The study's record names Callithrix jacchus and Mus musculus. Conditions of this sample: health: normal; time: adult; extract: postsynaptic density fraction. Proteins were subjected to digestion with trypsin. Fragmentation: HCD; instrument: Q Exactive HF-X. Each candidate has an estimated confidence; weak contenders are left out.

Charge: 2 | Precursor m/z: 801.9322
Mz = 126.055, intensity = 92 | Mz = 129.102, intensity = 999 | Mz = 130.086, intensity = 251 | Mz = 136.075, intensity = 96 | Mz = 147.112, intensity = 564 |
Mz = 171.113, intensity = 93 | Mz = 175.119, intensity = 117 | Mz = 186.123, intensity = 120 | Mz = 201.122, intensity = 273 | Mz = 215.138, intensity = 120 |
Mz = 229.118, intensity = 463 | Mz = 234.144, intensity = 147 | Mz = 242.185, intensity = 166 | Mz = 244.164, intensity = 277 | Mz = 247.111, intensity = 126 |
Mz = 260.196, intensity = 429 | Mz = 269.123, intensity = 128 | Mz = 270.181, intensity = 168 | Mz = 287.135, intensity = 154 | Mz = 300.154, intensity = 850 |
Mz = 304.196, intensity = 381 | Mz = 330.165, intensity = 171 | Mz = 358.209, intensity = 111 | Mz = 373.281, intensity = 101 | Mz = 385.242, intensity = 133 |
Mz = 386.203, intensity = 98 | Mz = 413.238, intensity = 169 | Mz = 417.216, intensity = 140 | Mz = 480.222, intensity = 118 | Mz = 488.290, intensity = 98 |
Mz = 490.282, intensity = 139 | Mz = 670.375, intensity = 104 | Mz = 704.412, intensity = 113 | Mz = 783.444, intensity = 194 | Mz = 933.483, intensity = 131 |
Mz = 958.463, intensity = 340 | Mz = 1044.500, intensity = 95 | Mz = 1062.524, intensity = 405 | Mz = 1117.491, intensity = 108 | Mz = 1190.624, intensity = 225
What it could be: {"VEALKENDTLTEIK": 0.99}
Mods: none
Formula: C69H119N17O26
Theoretical neutral mass: 1601.8512 Da
Intensity explained: 63%
Bond coverage: 9 of 13
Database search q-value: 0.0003
Precursor neutral mass: 1601.850 Da
Specificity: one end was not made by the enzyme
Fragment matches: 129.10: y1-H2O; 130.09: y1-NH3; 147.11: y1; 201.12: a2; 215.14: int(TL); 229.12: b2; 242.19: y2-H2O; 260.20: y2; 300.15: b3; 330.17: int(DTL); 385.24: a4; 413.24: b4; 490.28: y4; 670.38: b6; 704.41: y6; 933.48: y8; 1062.52: y9; 1190.62: y10